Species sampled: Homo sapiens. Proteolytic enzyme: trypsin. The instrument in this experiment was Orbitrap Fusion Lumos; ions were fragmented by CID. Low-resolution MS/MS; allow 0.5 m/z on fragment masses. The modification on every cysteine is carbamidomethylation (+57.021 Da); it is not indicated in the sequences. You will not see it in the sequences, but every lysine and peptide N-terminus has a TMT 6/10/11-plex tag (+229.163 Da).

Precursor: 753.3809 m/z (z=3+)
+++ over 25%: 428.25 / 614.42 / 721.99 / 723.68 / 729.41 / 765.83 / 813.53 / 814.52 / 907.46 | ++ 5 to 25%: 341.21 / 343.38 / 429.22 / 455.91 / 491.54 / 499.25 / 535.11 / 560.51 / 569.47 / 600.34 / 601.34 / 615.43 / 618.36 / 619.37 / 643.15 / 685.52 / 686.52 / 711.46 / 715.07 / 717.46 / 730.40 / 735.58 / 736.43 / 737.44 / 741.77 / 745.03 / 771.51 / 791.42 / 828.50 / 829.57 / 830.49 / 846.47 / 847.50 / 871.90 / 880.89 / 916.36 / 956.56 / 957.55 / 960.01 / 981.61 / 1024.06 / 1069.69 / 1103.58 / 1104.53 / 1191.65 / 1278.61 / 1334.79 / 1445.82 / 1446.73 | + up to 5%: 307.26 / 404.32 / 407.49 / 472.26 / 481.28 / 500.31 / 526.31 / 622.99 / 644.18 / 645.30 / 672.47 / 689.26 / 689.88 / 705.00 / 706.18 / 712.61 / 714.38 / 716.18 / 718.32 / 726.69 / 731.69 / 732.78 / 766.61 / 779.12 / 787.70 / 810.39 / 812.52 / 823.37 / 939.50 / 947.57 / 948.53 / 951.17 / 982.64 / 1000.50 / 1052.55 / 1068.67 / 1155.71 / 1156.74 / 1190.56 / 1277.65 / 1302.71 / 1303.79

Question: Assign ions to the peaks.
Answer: y3 = 341.21 | y4 = 428.25 | y5 = 499.25 | y6 = 600.34 | y7 = 729.41 | y8 = 828.50 | y9 = 956.56 | y10 = 1103.58 | y11 = 1190.56 | y12 = 1277.65 | y14 = 1445.82 | y14^2 = 723.68 | b2 = 404.32 | b4 = 614.42 | b5 = 685.52 | b5^2 = 343.38 | b6 = 813.53 | b7^2 = 455.91 | b8 = 981.61 | b8^2 = 491.54 | b9 = 1068.67 | b10 = 1155.71 | b11 = 1302.71 | b13^2 = 765.83 | b15^2 = 880.89 | b16^2 = 916.36 | y5-H2O = 481.28 | y7-H2O = 711.46 | y8-H2O = 810.39 | y9-NH3 = 939.50 | b10-H2O^2 = 569.47 | b11-H2O^2 = 643.15 | y4+i = 429.22 | y5+i = 500.31 | y6+i = 601.34 | b4+i = 615.43 | b5+i = 686.52 | y7-H2O+i = 712.61 | y7+i = 730.40 | b6+i = 814.52 | y9+i = 957.55 | b8+i = 982.64 | b10+i = 1156.74

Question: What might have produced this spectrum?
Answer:
#1 SSPIAQPASSFQVETASQGH	99%

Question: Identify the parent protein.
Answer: 5'-3' exoribonuclease 1 (XRN1, Q8IZH2), residues 1656 to 1675.